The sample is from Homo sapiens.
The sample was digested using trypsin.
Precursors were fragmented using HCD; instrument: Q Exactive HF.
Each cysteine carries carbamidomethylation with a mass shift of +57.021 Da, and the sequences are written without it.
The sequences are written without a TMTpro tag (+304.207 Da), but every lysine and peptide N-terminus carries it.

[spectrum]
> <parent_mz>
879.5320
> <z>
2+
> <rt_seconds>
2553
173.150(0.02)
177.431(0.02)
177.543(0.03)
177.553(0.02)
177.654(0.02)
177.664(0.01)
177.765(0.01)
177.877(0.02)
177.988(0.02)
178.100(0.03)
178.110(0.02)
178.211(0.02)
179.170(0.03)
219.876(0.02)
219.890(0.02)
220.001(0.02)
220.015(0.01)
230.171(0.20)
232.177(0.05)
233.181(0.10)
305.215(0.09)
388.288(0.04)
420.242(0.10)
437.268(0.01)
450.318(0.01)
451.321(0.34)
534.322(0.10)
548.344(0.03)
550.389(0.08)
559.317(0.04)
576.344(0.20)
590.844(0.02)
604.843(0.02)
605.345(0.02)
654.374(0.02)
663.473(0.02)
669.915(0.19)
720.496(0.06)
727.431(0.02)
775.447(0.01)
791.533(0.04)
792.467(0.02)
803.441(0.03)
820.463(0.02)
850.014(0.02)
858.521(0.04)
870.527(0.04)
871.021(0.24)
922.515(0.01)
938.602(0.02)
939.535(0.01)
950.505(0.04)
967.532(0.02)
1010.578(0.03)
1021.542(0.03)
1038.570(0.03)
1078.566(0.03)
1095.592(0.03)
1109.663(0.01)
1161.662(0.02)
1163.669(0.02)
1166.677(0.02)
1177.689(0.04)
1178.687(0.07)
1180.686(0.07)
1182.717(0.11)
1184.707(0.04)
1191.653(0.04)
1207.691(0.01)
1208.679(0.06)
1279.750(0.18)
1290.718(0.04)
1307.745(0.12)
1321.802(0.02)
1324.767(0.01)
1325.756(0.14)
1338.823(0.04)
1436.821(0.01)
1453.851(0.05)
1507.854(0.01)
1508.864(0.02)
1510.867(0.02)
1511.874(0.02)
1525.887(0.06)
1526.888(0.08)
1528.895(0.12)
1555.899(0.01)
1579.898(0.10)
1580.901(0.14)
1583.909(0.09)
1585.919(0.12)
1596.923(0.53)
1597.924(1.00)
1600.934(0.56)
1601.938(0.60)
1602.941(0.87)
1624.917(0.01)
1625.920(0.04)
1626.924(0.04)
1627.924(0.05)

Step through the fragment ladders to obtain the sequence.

The precursor ion at m/z 879.5320 carries charge 2+, so its neutral mass is 1757.049 Da.

y ladder, read from the C-terminal end, beginning with water plus a proton (19.018):
y1 451.321: +432.303 = K(+304.21)
y2 550.389: +99.068 = V
y3 663.473: +113.084 = L/I
y4 720.496: +57.023 = G
y5 791.533: +71.037 = A
y6 938.602: +147.069 = F
y8 1182.717: +244.115 = maybe F + P, or L/I + M; order not shown
y9 1338.823: +156.106 = R
Taking the last y ion from MH+ leaves 419.23 = D with the terminal +304.21

b ladder, starting at 1.007 for a proton, read from the N-terminus:
b1 420.242: +419.235 = D with the terminal +304.21
b2 576.344: +156.102 = R
b4 820.463: +244.119 = maybe F + P, or L/I + M; order not shown
b5 967.532: +147.069 = F
b6 1038.570: +71.038 = A
b7 1095.592: +57.022 = G
b8 1208.679: +113.087 = L/I
b9 1307.745: +99.066 = V
From the final b ion to the whole peptide (MH+ minus water): 432.30 = K(+304.21)

Combined: DR[244.119]FAGLVK. These steps give only the mass of each gap. I and L are not distinguished.

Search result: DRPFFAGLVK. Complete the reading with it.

Gap 244.119 -> PF (244.121)
Calculated mass 1757.049 Da; observed 1757.049 Da.

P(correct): 0.99
Peak identities: [(451.32, "y1"), (550.39, "y2"), (663.47, "y3"), (720.50, "y4"), (791.53, "y5"), (938.60, "y6"), (1182.72, "y8"), (1338.82, "y9"), (669.92, "y9^2"), (420.24, "b1"), (576.34, "b2"), (820.46, "b4"), (967.53, "b5"), (1038.57, "b6"), (1095.59, "b7"), (1208.68, "b8"), (604.84, "b8^2"), (1307.75, "b9"), (654.37, "b9^2"), (1321.80, "y9-NH3"), (559.32, "b2-NH3"), (803.44, "b4-NH3"), (950.51, "b5-NH3"), (1021.54, "b6-NH3"), (1078.57, "b7-NH3"), (1191.65, "b8-NH3"), (1290.72, "b9-NH3"), (548.34, "a2"), (792.47, "a4"), (939.54, "a5"), (1010.58, "a6"), (1180.69, "a8"), (1279.75, "a9"), (870.53, "parent-H2O^2"), (871.02, "parent-NH3^2"), (305.22, "tag ion"), (605.35, "b8^2 M+1")]